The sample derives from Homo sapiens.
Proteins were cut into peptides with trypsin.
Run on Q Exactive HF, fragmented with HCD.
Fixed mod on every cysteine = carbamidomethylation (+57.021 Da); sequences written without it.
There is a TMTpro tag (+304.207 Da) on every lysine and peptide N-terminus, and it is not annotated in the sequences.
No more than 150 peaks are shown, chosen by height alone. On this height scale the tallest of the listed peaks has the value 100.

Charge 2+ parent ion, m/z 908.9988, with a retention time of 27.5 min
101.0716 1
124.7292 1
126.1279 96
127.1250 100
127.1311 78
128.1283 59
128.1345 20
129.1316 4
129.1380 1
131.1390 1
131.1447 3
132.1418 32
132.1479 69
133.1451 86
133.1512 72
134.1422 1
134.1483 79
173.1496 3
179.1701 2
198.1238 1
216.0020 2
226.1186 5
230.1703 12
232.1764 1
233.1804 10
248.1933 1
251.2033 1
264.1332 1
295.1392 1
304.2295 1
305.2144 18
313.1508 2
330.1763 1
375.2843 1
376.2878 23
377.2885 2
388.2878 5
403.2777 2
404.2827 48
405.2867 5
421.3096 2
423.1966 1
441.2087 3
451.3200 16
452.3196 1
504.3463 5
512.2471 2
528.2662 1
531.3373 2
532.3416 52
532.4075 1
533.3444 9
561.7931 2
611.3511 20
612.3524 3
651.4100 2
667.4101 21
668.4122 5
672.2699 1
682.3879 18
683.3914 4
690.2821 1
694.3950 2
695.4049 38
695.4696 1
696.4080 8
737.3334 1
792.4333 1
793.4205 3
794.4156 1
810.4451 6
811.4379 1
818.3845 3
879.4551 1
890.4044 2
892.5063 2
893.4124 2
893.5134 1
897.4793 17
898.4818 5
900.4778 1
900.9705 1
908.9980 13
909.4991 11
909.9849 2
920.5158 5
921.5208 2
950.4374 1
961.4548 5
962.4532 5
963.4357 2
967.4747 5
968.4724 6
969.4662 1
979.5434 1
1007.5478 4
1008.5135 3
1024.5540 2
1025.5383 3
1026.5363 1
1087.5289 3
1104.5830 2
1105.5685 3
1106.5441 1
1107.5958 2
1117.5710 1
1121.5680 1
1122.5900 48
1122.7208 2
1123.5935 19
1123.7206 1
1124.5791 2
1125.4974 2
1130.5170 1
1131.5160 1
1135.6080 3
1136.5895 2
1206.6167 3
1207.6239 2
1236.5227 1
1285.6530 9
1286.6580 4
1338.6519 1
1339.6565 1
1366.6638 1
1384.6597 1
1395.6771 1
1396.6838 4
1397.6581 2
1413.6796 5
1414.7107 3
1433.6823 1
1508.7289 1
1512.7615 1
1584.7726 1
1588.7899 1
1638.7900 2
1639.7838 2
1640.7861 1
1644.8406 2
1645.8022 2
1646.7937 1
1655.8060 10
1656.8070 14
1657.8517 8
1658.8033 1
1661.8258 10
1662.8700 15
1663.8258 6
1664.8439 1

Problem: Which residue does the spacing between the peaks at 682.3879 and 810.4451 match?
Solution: A difference of 128.0572 is observed; it matches glutamine (Q), residue mass 128.0586.

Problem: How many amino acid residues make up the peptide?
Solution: Length: 10 residues.

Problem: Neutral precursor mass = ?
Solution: 1815.983 Da [(m/z − 1.00728) × 2].

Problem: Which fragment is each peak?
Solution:
  101.0716 imm. Q
  126.1279 tag reporter
  127.1250 tag reporter
  127.1311 tag reporter
  128.1283 tag reporter
  128.1345 tag reporter
  129.1316 tag reporter
  129.1380 tag reporter
  131.1390 tag reporter
  131.1447 tag reporter
  132.1418 tag reporter
  132.1479 tag reporter
  133.1451 tag reporter
  133.1512 tag reporter
  134.1422 tag reporter
  134.1483 tag reporter
  198.1238 int. PQ-CO
  226.1186 int. PQ
  295.1392 int. PQS-H2O
  305.2144 cleaved tag
  313.1508 int. PQS
  376.2878 a1
  377.2885 a1 isotope
  404.2827 b1
  405.2867 b1 isotope
  441.2087 int. PQSQ
  451.3200 y1
  452.3196 y1 isotope
  504.3463 a2
  512.2471 int. PQSQA
  532.3416 b2
  533.3444 b2 isotope
  561.7931 y7 2+
  611.3511 y2
  612.3524 y2 isotope
  667.4101 a3
  668.4122 a3 isotope
  682.3879 y3
  683.3914 y3 isotope
  695.4049 b3
  696.4080 b3 isotope
  792.4333 y4-H2O
  793.4205 y4-NH3
  810.4451 y4
  897.4793 y5
  898.4818 y5 isotope
  900.4778 precursor-NH3 2+
  908.9980 precursor 2+
  909.4991 precursor 2+ isotope
  920.5158 b5
  921.5208 b5 isotope
  1007.5478 b6
  1008.5135 y6-NH3
  1025.5383 y6
  1026.5363 y6 isotope
  1104.5830 y7-H2O
  1105.5685 y7-NH3
  1122.5900 y7
  1123.5935 y7 isotope
  1135.6080 b7
  1285.6530 y8
  1286.6580 y8 isotope
  1366.6638 b9
  1396.6838 y9-NH3

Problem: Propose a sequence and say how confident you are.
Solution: VQYPQSQACK 0.99

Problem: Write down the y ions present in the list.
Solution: y1, y2, y3, y4, y5, y6, y7 and y8.